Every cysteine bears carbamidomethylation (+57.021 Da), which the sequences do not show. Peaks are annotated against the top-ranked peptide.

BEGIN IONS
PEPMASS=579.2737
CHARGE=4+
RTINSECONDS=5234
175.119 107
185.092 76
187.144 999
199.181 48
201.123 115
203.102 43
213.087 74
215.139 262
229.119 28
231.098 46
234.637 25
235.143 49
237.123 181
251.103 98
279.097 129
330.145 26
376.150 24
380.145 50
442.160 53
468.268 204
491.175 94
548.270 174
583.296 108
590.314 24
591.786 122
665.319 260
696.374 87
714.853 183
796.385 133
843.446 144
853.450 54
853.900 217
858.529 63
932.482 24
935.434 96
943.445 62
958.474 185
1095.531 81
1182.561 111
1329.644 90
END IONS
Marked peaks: a2 187.14, b2 215.14, y11++ 665.32, y14++ 853.90, y4 468.27, y8 958.47, y12++ 714.85, y9++ 548.27, y7 843.45, y13++ 796.39, YD internal 279.10, y10++ 591.79, LD-CO internal 201.12, y10 1182.56, y5 583.30, y1 175.12, YD-CO internal 251.10, y15++ 935.43, y11 1329.64, y6 696.37, y9 1095.53, ET-H2O internal 213.09, YDY internal 442.16, TYD internal 380.15, ET internal 231.10, ET-CO internal 203.10, LD internal 229.12, y4++ 234.64
Sequences that fit:
1. TLETYDYVFSHDFLDGHVR (confidence 0.99)
PTMs: none | Calculated mass: 2313.0702 Da | Error: -1.9 ppm | Share of listed intensity explained: 85% | Cleavages seen: 14 of 18 | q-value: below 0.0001 | Stretches of unproven order: T1-L2, E3-T4, G16-V18

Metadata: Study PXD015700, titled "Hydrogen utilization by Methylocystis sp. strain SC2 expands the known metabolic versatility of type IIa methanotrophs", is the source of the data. The sample under study is from Methylocystis hydrogenophila. Proteins were digested with trypsin. Tandem mass spectra were obtained on Q Exactive.